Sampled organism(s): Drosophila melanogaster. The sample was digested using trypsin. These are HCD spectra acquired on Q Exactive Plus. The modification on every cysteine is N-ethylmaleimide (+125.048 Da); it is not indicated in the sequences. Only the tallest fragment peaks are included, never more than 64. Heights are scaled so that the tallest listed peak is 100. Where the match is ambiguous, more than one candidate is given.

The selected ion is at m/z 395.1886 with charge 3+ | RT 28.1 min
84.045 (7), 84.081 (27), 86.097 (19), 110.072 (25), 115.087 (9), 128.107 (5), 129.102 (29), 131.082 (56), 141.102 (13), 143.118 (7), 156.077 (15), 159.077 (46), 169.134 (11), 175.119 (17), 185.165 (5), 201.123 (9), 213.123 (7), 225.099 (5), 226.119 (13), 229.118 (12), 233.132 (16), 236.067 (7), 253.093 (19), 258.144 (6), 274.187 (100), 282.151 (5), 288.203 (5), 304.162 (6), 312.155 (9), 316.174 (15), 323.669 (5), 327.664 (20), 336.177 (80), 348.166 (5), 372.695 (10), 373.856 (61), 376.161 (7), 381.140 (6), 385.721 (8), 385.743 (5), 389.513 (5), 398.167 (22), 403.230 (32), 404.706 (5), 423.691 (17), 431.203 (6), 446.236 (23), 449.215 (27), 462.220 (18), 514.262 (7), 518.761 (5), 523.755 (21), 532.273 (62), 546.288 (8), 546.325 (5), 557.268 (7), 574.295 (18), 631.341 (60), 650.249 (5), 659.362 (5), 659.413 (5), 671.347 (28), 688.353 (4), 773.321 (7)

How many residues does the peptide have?
10 amino acid residues.

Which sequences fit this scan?
M(ox)IDHPQGDVR (secure)

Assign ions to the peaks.
274.187 -> y2, 336.177 -> y6 2+, 373.856 -> prec-CH4SO 3+, 671.347 -> y6, 449.215 -> b4-CH4SO, 110.072 -> immonium H, 446.236 -> y4, 398.167 -> internal PQGD, 327.664 -> y6-NH3 2+, 86.097 -> immonium L/I, 462.220 -> y8 2+, 574.295 -> y5, 175.119 -> y1, 233.132 -> a2, 312.155 -> b3-CH4SO, 84.045 -> immonium Q-NH3, 557.268 -> y5-NH3, 518.761 -> y9 2+, 404.706 -> y7 2+, 389.513 -> prec-NH3 3+

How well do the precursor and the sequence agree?
Theoretical m/z 395.1890; mass error -1.0 ppm.

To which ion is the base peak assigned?
The peak at m/z 274.187 belongs to y2, i.e. the last 2 residues (VR), charge 1+.